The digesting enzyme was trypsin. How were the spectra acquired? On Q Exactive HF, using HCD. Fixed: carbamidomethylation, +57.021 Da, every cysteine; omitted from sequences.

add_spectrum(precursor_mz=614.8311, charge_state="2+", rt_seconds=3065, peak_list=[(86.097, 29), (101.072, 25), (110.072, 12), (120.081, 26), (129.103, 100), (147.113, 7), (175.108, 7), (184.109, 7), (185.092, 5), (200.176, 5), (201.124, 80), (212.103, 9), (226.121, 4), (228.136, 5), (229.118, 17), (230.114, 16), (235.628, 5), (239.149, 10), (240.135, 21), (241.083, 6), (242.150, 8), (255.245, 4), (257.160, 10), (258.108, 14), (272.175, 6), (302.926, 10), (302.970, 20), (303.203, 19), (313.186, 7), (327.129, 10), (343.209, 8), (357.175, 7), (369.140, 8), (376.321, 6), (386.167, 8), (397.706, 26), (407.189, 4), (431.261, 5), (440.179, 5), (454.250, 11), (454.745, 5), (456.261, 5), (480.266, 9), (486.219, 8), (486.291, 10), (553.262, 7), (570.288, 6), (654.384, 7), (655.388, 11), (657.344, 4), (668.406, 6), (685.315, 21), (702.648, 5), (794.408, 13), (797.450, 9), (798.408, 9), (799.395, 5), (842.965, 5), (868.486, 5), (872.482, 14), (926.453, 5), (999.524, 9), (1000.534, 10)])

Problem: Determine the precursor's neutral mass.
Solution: Take the m/z, subtract 1.00728, multiply what remains by 2, and you get 1227.648 Da.

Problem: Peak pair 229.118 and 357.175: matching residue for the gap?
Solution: Subtraction gives 128.057, which matches the residue mass of glutamine (Q) (128.059).

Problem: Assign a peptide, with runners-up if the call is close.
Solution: DIQEQALQKVG (99%)

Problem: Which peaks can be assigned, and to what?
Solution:
86.097: immonium L/I
101.072: immonium Q
175.108: y2
201.124: a2
229.118: b2
303.203: y3
313.186: QAL internal
357.175: b3
386.167: QEQ internal
431.261: y4
486.219: b4
685.315: b6
798.408: b7
872.482: y8
926.453: b8
1000.534: y9